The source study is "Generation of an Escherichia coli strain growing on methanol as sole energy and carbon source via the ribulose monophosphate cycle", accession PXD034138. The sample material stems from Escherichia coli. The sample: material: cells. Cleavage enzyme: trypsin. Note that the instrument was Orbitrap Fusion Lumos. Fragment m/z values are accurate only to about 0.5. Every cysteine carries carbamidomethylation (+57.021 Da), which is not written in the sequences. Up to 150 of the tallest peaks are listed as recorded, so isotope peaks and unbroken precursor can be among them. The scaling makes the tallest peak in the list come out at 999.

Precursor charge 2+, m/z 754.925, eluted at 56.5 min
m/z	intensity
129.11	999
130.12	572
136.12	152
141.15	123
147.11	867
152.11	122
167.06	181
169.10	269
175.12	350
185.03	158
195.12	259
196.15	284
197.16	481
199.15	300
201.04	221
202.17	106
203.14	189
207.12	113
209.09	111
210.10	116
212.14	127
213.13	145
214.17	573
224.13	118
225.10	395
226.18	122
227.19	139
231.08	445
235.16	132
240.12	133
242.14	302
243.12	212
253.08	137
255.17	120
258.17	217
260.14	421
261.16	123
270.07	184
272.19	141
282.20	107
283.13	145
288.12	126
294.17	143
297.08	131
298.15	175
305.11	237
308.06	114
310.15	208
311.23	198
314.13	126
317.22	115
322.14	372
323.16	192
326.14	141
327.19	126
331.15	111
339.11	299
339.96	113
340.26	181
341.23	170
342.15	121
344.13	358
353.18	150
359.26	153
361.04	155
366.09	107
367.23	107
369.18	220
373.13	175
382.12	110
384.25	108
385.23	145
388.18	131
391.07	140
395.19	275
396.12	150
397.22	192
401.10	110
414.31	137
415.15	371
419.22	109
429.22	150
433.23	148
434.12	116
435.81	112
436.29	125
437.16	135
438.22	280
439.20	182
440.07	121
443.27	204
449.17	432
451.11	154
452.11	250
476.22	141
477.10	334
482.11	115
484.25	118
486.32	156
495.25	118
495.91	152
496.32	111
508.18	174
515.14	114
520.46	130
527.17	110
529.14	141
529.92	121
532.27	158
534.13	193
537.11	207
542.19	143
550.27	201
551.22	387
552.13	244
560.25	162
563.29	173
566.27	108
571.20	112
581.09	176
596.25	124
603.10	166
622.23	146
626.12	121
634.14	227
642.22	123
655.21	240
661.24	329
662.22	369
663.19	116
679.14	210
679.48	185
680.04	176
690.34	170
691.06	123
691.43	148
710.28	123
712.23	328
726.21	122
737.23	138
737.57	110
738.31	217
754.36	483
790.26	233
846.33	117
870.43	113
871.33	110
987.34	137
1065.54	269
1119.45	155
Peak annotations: 129.11 -> y1-H2O+; 147.11 -> y1+; 214.17 -> a2+; 224.13 -> b2-H2O+; 225.10 -> b2-NH3+; 242.14 -> b2+; 260.14 -> y2+; 339.11 -> b3-H2O+; 373.13 -> y3+; 476.22 -> b4-H2O+; 477.10 -> b4-NH3+; 534.13 -> b5-NH3+; 551.22 -> b5+; 661.24 -> b6-H2O+
Match: QLDHGQKVTELLK 98%
Formula: C66H113N19O21
Theoretical neutral mass: 1507.8358 Da
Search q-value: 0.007
Protein's organism: Escherichia coli